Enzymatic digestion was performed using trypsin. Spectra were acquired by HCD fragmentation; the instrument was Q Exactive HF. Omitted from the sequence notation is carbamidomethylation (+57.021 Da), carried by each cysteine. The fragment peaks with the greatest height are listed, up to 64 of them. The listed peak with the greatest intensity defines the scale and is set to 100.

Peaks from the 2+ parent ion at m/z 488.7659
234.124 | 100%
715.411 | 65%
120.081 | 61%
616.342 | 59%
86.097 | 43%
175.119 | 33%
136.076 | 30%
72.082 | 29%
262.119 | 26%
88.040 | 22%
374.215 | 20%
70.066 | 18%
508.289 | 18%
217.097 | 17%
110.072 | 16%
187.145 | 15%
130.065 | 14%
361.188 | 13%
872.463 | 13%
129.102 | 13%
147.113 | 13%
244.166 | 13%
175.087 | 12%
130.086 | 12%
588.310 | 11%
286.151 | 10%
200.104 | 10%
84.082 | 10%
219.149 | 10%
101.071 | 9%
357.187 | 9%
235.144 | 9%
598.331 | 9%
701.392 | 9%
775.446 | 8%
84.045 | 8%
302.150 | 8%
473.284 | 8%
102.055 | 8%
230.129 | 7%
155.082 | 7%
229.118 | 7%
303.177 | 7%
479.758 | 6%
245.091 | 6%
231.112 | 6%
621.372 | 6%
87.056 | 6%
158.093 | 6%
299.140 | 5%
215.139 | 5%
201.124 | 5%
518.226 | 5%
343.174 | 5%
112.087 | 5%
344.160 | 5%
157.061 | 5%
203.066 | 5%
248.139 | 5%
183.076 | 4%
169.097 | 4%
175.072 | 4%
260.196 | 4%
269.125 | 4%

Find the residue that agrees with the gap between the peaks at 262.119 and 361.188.
The difference is 99.069, which corresponds to valine (V), residue mass 99.068.

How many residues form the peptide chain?
It contains 8 residues.

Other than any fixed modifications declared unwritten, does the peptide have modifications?
No, nothing to report.

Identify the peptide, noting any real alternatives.
NFVELAQR [95%]

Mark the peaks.
y1 175.119, y2 303.177, y3 374.215, y5 616.342, y6 715.411, b2 262.119, b3 361.188, y1-17 158.093, y2-17 286.151, y3-17 357.187, y5-18 598.331, b2-17 245.091, b3-18 343.174, b3-17 344.160, a1 87.056, a2 234.124, precursor-18^2 479.758, internal-AQ 200.104, internal-VE-28 201.124, internal-VE 229.118, imm V 72.082, imm E-18 84.045, imm L/I 86.097, imm Q 101.071, imm E 102.055, imm R-17 112.087, imm F 120.081

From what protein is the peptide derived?
Peptidyl-prolyl cis-trans isomerase 6 (cyn-6, P52014, Caenorhabditis elegans), residues 57 to 64.

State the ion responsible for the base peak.
The peak at m/z 234.124 is the ion a2, which here means the first 2 residues (NF), charge 1+, minus CO.

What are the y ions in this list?
y1, y2, y3, y5 and y6.

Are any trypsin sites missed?
None present.